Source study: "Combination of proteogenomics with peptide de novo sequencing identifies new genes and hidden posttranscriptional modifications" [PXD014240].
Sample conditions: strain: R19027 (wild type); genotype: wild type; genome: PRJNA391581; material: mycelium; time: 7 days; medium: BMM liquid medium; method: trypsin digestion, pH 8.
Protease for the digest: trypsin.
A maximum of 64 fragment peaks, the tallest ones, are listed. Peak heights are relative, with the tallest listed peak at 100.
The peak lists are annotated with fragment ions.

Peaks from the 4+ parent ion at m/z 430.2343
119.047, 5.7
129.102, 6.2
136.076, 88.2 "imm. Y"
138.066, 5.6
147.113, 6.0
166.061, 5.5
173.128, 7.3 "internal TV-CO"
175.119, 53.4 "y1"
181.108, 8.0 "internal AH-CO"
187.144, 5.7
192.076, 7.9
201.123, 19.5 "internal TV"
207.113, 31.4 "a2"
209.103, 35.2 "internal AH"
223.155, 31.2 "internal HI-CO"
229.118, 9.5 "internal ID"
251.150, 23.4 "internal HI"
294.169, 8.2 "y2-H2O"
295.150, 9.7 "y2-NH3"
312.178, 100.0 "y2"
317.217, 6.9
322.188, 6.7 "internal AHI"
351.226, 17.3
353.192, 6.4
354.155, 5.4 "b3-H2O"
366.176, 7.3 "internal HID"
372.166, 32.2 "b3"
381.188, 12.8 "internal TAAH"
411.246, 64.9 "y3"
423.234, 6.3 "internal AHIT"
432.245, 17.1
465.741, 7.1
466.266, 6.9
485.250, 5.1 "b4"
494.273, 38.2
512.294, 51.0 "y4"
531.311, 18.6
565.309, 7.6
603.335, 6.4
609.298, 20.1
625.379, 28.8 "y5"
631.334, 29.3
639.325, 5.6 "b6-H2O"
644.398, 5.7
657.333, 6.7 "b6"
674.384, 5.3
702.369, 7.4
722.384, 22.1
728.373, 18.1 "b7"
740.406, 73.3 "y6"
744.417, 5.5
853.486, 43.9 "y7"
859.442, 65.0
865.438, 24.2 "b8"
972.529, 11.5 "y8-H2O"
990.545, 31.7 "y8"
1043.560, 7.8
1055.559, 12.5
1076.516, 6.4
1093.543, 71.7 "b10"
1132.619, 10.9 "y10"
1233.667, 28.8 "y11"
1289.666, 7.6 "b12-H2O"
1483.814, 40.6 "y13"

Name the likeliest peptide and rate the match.
YAHITAAHIDITVHR
Posterior probability: 0.99

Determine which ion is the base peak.
Peak m/z 312.178 -> y2: the last 2 residues (HR), charge 1+.

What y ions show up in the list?
y1, y2, y3, y4, y5, y6, y7, y8, y10, y11 and y13.

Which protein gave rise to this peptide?
Uricase (SMACR_02127, A0A8S8ZWE1), residues 105 to 119.